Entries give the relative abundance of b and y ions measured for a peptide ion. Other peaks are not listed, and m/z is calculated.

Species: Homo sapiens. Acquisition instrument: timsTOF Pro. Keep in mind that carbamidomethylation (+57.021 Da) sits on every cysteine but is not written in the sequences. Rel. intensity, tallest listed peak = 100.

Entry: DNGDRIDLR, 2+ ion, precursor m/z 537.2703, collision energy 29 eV
288.20 | 39 (y2); 403.23 | 50 (y3); 516.31 | 51 (y4); 558.23 | 39 (b5);
671.31 | 41 (b6); 786.34 | 100 (b7); 899.42 | 25 (b8)

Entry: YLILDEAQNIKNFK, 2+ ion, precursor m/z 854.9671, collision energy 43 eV
277.15 | 97 (b2); 390.24 | 100 (b3); 536.32 | 42 (y4); 618.35 | 38 (b5);
649.40 | 42 (y5); 747.39 | 10 (b6); 763.45 | 29 (y6); 946.49 | 56 (b8);
962.54 | 38 (y8); 1173.61 | 45 (b10); 1301.71 | 35 (b11); 1319.70 | 41 (y11);
1432.78 | 41 (y12)

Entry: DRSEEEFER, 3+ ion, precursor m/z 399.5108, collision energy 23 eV
304.16 | 66 (y2); 355.16 | 40 (y5²⁺); 359.17 | 78 (b3); 447.19 | 80 (b7²⁺);
451.23 | 100 (y3); 488.21 | 95 (b4); 580.27 | 57 (y4); 617.25 | 69 (b5);
709.32 | 69 (y5); 746.30 | 27 (b6)

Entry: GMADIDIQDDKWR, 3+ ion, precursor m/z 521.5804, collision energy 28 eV
538.26 | 88 (y8²⁺); 604.32 | 87 (y4); 719.35 | 83 (y5); 847.41 | 25 (y6);
960.49 | 88 (y7); 1075.52 | 100 (y8)

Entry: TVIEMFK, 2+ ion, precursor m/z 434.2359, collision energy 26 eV
294.18 | 32 (y2); 425.22 | 41 (y3); 443.25 | 35 (b4); 554.26 | 47 (y4);
667.35 | 100 (y5); 766.42 | 43 (y6)

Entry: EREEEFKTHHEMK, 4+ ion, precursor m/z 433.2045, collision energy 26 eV
272.62 | 100 (b4²⁺); 286.15 | 85 (b2); 415.19 | 70 (b3); 544.24 | 55 (b4);
544.25 | 42 (y4); 673.28 | 72 (b5); 681.31 | 87 (y5)

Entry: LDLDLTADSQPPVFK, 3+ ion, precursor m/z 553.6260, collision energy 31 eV
294.18 | 13 (y2); 393.25 | 34 (y3); 457.23 | 22 (b4); 459.24 | 18 (y8²⁺);
490.30 | 38 (y4); 570.31 | 15 (b5); 587.36 | 100 (y5); 742.40 | 18 (b7);
802.45 | 38 (y7); 857.43 | 14 (b8); 917.47 | 15 (y8); 1089.56 | 16 (y10)

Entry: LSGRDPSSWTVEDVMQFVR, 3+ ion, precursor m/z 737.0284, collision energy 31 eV
421.26 | 84 (y3); 493.74 | 43 (b9²⁺); 512.25 | 78 (y8²⁺); 529.27 | 37 (b5);
544.26 | 75 (b10²⁺); 549.31 | 74 (y4); 561.78 | 100 (y9²⁺); 593.80 | 53 (b11²⁺);
658.32 | 65 (b12²⁺); 680.35 | 69 (y5); 705.35 | 34 (y11²⁺); 713.36 | 91 (b7);
715.83 | 49 (b13²⁺); 765.37 | 67 (b14²⁺); 779.42 | 31 (y6); 800.39 | 74 (b8);
894.45 | 33 (y7); 968.45 | 66 (b17²⁺); 986.47 | 33 (b9); 1017.98 | 34 (b18²⁺);
1023.49 | 27 (y8); 1087.52 | 47 (b10); 1122.56 | 48 (y9); 1186.59 | 40 (b11);
1223.61 | 31 (y10)

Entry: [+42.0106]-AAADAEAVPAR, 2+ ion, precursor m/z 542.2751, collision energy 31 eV
256.13 | 46 (b3); 343.21 | 39 (y3); 442.19 | 42 (b5); 442.28 | 54 (y4);
513.31 | 87 (y5); 642.36 | 100 (y6); 713.39 | 87 (y7); 828.42 | 83 (y8)